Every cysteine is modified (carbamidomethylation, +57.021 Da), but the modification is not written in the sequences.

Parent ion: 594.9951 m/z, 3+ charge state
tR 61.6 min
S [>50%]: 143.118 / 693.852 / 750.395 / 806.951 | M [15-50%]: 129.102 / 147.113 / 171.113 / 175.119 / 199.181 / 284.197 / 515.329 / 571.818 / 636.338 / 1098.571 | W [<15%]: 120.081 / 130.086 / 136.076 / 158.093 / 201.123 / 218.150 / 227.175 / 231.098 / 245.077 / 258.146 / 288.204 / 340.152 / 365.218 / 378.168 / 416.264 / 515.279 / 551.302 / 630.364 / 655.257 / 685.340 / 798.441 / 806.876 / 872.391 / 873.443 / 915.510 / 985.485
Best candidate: AVLIDELRNEDVQLR (99%)
Mods: none
Theoretical neutral mass: 1781.9636 Da
Precursor mass error: -0.1 ppm
Matched intensity: 60%
Bonds covered: 11 of 14
Measured neutral mass: 1781.963 Da
Order not shown by the fragments: A1-V2, N9-D11
Interpreted peaks: 175.119 is y1 +R | 288.204 is y2 +L | 416.264 is y3 +Q | 515.329 is y4 +V | 873.443 is y7 +NED | 515.279 is y8²⁺ +R | 571.818 is y9²⁺ +L | 636.338 is y10²⁺ +E | 693.852 is y11²⁺ +D | 750.395 is y12²⁺ +I | 171.113 is b2 +AV | 284.197 is b3 +L | 158.093 is y1-NH3 | 685.340 is y11-NH3²⁺ | 143.118 is a2 | 199.181 is int LI-CO | 227.175 is int LI | 245.077 is int DE

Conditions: This one is from Homo sapiens. Sample details: clinical group: histologically normal; time: fetal; material: gut; extract: basic reversed-phase peptide fractionation; method: basic reversed-phase fractionation, LTQ Orbitrap Elite; fraction: 06. Fragmentation used: HCD.